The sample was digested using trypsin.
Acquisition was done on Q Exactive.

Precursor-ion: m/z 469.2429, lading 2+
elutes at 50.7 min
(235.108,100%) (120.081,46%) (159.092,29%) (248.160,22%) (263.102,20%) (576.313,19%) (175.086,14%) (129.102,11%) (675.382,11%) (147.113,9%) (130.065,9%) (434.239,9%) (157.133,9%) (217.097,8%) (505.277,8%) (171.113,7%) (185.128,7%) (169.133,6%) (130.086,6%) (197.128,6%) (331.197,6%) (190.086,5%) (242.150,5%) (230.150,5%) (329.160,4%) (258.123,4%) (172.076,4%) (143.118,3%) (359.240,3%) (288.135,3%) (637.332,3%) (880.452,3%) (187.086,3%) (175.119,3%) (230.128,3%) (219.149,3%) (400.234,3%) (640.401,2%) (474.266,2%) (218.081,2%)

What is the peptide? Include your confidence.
{"DFVAAWTK": "99%"}

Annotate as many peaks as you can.
120.081 -> imm F, 129.102 -> y1-H2O, 130.086 -> y1-NH3, 143.118 -> int(VA-CO), 147.113 -> y1, 159.092 -> imm W, 171.113 -> int(VA), 230.128 -> int(AW-CO), 230.150 -> y2-H2O, 235.108 -> a2, 242.150 -> int(VAA), 248.160 -> y2, 258.123 -> int(AW), 263.102 -> b2, 288.135 -> int(WT), 329.160 -> int(AAW), 434.239 -> y3, 505.277 -> y4, 576.313 -> y5, 675.382 -> y6
Another precursor seems to contribute: FPVALDKYDLAR (3+), giving 175.119 -> y1, 359.240 -> y3, 474.266 -> y4, 637.332 -> y5, 880.452 -> y7